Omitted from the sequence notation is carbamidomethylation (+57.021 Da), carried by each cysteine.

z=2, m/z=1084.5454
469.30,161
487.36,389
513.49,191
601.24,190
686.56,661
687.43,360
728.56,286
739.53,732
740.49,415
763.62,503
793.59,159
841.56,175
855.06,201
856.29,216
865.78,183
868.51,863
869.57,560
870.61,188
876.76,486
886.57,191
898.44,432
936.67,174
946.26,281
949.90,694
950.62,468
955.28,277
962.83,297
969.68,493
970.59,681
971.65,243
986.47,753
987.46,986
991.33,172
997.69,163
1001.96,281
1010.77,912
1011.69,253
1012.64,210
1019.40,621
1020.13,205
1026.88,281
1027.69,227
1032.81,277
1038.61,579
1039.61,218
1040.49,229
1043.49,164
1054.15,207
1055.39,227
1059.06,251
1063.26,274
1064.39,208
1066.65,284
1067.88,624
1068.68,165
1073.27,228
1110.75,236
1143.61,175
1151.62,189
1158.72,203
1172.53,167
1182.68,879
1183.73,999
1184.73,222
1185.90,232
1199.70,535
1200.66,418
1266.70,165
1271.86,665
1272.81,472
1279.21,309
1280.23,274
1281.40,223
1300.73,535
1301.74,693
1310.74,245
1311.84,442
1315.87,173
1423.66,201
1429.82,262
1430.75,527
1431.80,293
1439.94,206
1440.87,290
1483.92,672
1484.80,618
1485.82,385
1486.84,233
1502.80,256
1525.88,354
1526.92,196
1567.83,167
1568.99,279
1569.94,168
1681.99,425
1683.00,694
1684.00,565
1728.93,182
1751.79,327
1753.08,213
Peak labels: 487.36 y4, 601.24 y5 +N, 986.47 y8 +QEQ, 1199.70 y11 +GGV, 1300.73 y12 +T, 1429.82 y13 +E, 970.59 y17(2+), 513.49 b4, 739.53 b6 +LI, 868.51 b7 +E, 969.68 b8 +T, 1182.68 b11 +GGV, 1310.74 b12 +Q, 1439.94 b13 +E, 1567.83 b14 +Q, 1681.99 b15 +N, 469.30 y4-18, 1066.65 b10-17, 740.49 b6 13C, 869.57 b7 13C, 1200.66 y11 13C
Assignment: DIQRLIETGGVQEQNPEEL
Conf.: 99%
Elemental formula: C91H150N26O35 | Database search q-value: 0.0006 | Protein: Lipoamide acyltransferase component of branched-chain alpha-keto acid dehydrogenase complex (bfmBB, P37942) | Protein's organism: Bacillus subtilis

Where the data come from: Species sampled: Bacillus subtilis subsp. subtilis str. 168. Experimental condition: strain: 168 trp+; material: cells (intracellular proteins); extract: Lys-C digest; method: LTQ Orbitrap Elite, CID. The fragmentation method was CID. The fragment scans are low resolution (about ±0.5 m/z).